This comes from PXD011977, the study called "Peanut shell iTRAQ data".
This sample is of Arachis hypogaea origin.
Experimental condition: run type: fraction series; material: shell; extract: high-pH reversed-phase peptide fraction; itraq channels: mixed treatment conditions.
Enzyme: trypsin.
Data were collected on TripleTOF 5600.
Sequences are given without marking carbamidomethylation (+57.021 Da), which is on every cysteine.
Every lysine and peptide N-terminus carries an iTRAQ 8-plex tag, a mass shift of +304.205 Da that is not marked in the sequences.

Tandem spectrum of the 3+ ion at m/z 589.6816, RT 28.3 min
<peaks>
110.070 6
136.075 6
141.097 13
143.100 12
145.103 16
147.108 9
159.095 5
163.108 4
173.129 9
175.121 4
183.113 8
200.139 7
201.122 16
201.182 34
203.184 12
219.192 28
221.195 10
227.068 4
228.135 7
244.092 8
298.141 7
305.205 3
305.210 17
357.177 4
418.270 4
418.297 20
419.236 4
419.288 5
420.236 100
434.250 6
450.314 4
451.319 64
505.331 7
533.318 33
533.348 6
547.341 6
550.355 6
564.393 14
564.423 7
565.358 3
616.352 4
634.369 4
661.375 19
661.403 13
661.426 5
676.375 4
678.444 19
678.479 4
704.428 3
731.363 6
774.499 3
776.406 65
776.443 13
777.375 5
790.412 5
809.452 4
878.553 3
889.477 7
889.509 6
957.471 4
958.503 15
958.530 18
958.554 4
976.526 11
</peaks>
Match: DIQDLSLNLK
Estimated confidence: very high
Modified residues: only the fixed ones
Formula: C64[13C]14H135N19[15N]2O24
Error: -9.6 ppm
Share of listed intensity explained: 55%
Cleavages seen: 9 of 9
Order not fixed by the main ion series: none
Matched peaks:
<peaks>
110.070 6 = none
136.075 6 = none
141.097 13 = none
143.100 12 = none
145.103 16 = none
147.108 9 = none
159.095 5 = none
163.108 4 = none
173.129 9 = none
175.121 4 = none
183.113 8 = internal LS-18
200.139 7 = internal LN-28
201.122 16 = internal LS
201.182 34 = none
203.184 12 = none
219.192 28 = none
221.195 10 = none
227.068 4 = none
228.135 7 = internal LN
244.092 8 = internal QD
298.141 7 = none
305.205 3 = none
305.210 17 = whole tag
357.177 4 = internal IQD
418.270 4 = none
418.297 20 = none
419.236 4 = none
419.288 5 = none
420.236 100 = b_1
434.250 6 = none
450.314 4 = none
451.319 64 = y_1
505.331 7 = a_2
533.318 33 = b_2
533.348 6 = none
547.341 6 = none
550.355 6 = none
564.393 14 = y_2
564.423 7 = none
565.358 3 = none
616.352 4 = none
634.369 4 = none
661.375 19 = b_3
661.403 13 = none
661.426 5 = y_3-17
676.375 4 = none
678.444 19 = y_3
678.479 4 = none
704.428 3 = none
731.363 6 = none
774.499 3 = y_4-17
776.406 65 = b_4
776.443 13 = none
777.375 5 = none
790.412 5 = none
809.452 4 = none
878.553 3 = y_5
889.477 7 = none
889.509 6 = b_5
957.471 4 = none
958.503 15 = b_6-18
958.530 18 = none
958.554 4 = none
976.526 11 = b_6
</peaks>